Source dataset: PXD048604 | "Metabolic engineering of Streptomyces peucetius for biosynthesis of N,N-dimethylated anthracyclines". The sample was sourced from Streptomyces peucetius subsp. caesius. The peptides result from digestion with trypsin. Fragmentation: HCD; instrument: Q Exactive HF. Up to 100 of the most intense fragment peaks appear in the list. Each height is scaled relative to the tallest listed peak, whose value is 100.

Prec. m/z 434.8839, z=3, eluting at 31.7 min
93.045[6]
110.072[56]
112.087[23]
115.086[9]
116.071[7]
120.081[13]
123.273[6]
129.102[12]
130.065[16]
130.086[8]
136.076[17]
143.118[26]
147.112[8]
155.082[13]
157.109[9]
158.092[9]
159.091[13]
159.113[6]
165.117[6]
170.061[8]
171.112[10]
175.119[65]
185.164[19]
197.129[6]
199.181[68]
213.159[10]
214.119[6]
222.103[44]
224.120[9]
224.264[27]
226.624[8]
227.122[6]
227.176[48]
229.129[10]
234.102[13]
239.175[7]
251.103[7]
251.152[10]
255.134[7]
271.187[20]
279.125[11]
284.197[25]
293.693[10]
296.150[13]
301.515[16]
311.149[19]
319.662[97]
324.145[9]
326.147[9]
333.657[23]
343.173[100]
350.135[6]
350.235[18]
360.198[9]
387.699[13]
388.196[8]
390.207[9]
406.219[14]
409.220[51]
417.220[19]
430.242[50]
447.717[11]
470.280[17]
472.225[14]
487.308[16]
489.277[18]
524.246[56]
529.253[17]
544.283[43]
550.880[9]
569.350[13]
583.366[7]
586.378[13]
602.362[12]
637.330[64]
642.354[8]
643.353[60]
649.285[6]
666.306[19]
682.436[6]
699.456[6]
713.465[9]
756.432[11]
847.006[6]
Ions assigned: 175.119 [y1], 409.220 [y3], 524.246 [y4], 637.330 [y5], 387.699 [y6^2+], 343.173 [b3], 529.253 [b4], 666.306 [b5], 333.657 [b5^2+], 390.207 [b6^2+], 447.717 [b7^2+], 157.109 [y1-18], 158.092 [y1-17], 229.129 [y2-17], 472.225 [y7-17^2+], 326.147 [b3-17], 649.285 [b5-17], 350.135 [internal DYA], 110.072 [Imm-H], 112.087 [Imm-R-17], 136.076 [Imm-Y], 159.091 [Imm-W]
Rank 1: RADWHLDYAR
Est. probability: 0.99
Other contenders: none
Modified residues: none | Chemical formula: C58H83N19O16 | Theoretical neutral mass: 1301.6265 Da | Error: +2.6 ppm | Precursor neutral mass: 1301.630 Da
Likely also present: LLVNPTGR (2+), giving 227.176 [b2], 430.242 [y4], 544.283 [y5], 643.353 [y6], 756.432 [y7]